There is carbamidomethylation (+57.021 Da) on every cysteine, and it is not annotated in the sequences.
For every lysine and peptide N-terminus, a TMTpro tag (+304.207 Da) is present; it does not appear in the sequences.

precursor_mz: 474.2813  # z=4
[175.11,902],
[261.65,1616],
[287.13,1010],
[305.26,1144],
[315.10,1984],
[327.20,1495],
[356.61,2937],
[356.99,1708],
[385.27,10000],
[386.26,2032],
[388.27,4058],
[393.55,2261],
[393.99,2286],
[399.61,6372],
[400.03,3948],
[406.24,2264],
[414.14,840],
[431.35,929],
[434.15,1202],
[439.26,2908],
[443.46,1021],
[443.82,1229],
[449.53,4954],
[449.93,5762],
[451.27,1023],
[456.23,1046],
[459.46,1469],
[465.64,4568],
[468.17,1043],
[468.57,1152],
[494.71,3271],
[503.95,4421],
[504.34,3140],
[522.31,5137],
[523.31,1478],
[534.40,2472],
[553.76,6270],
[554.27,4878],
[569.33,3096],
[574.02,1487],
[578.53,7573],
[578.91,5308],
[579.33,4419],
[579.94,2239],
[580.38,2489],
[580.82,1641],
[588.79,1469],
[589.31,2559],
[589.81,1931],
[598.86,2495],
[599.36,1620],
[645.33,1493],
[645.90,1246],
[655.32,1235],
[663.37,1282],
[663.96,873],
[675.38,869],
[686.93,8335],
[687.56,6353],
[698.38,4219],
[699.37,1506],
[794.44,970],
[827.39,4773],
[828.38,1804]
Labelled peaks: 175.11 y1 +R; 385.27 y3 +PL; 522.31 y4 +H; 261.65 y4²⁺; 534.40 y6²⁺ +LK; 598.86 y7²⁺ +E; 399.61 y7³⁺; 663.37 y8²⁺ +E; 406.24 b1 +T; 569.33 b2 +Y; 698.38 b3 +E; 827.39 b4 +E; 686.93 b6²⁺ +LK; 504.34 y4-H2O or b7³⁺; 386.26 y3 M+1; 523.31 y4 M+1; 699.37 b3 M+1; 828.38 b4 M+1
Plausible peptides: {"TYEELKHPLR": 0.99}
Mods: only the fixed ones; Mass error: -0.4 ppm; Matched intensity: 35%; Backbone bonds with an ion: 7 of 9; Protein: Putative ABC transporter ATP-binding protein (KY5_0647, A0A291Q2E5); Protein's organism: Streptomyces formicae; Order not shown by the fragments: L5-K6, P8-L9

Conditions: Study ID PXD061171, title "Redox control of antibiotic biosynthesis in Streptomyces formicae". Source organism: Streptomyces formicae. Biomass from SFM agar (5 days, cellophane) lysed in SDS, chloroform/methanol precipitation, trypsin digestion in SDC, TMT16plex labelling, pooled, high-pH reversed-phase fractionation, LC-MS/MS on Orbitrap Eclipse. Experimental condition: material: whole-cell biomass; medium: SFM agar; time: 5 days growth. The digest was prepared with trypsin. Mass spectrometer Orbitrap Eclipse, fragmentation CID. Low-resolution MS/MS; allow 0.5 m/z on fragment masses.